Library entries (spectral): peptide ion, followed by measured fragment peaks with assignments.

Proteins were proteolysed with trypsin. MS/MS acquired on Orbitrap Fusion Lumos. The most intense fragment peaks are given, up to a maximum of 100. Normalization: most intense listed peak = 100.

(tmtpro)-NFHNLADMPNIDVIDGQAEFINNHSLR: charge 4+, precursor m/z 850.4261
110.071 = 9.1 (H immonium), 120.080 = 3.3 (F immonium), 175.119 = 3.3 (y1), 200.139 = 3.0 (NL-CO internal), 201.086 = 1.4 (AE internal), 212.103 = 14.6 (PN internal), 226.810 = 1.5, 226.826 = 9.9, 228.134 = 2.8 (NL internal), 229.117 = 3.7 (ID internal)
280.165 = 2.1, 288.203 = 2.1 (y2), 297.192 = 2.4, 301.113 = 2.6 (DGQ internal), 325.186 = 6.5 (PNI internal), 328.186 = 3.3 (IDV internal), 338.198 = 10.8, 343.161 = 2.1 (NID internal), 352.195 = 19.5 (b3^2), 370.692 = 2.1 (y6^2)
375.234 = 9.0 (y3), 395.220 = 3.3, 409.217 = 62.1 (b4^2), 419.257 = 6.6 (b1), 423.186 = 5.1, 440.213 = 29.5 (PNID internal), 451.319 = 3.7, 451.762 = 8.6, 465.759 = 24.8 (b5^2), 501.277 = 13.2 (b6^2)
512.294 = 7.2 (y4), 538.332 = 4.8 (a2), 539.280 = 9.4 (PNIDV internal), 550.277 = 10.7 (b7-NH3^2), 558.290 = 5.3, 558.791 = 100.0 (b7^2), 566.325 = 20.8 (b2), 610.314 = 9.3, 617.312 = 4.6, 624.311 = 29.5 (b8^2)
626.336 = 6.7 (y5), 672.836 = 5.5 (b9^2), 675.388 = 3.7 (a3), 693.347 = 2.8 (y12^2), 698.844 = 5.6, 703.385 = 10.9 (b3), 715.862 = 2.9, 719.408 = 5.8, 729.857 = 24.0 (b10^2), 740.378 = 20.6 (y6)
786.401 = 6.0 (b11^2), 835.402 = 7.6 (b12-NH3^2), 843.913 = 34.7 (b12^2), 853.462 = 13.9 (y7), 893.447 = 7.9 (b13^2), 902.515 = 1.1 (a5), 907.534 = 1.1, 914.448 = 1.9 (y16^2), 930.511 = 5.7 (b5), 949.991 = 1.5 (b14^2)
961.464 = 1.2, 962.464 = 1.4, 983.506 = 2.7 (y8-NH3), 1000.528 = 20.3 (y8), 1007.499 = 2.0 (b15^2), 1054.608 = 1.7, 1068.033 = 2.1 (y19-NH3^2), 1076.544 = 4.7 (y19^2), 1112.552 = 2.3 (y9-NH3), 1116.574 = 13.4 (b7)
1129.571 = 17.3 (y9), 1183.572 = 1.3, 1200.607 = 19.7 (y10), 1219.621 = 2.6 (a8), 1230.590 = 1.0 (b8-NH3), 1247.616 = 14.0 (b8), 1311.649 = 2.2 (y11-NH3), 1328.674 = 2.9 (y11), 1368.658 = 3.6 (y12-NH3), 1385.689 = 16.4 (y12)
1458.698 = 1.2 (b10), 1466.671 = 1.3, 1482.702 = 1.6 (y13-H2O), 1483.692 = 4.2 (y13-NH3), 1500.717 = 17.2 (y13), 1596.784 = 2.0 (y14-NH3), 1613.804 = 8.2 (y14), 1712.865 = 1.7 (y15), 1713.868 = 2.0 (y15 isotope), 1827.913 = 2.9
2981.267 = 1.3, 2981.968 = 1.6
Certainty: high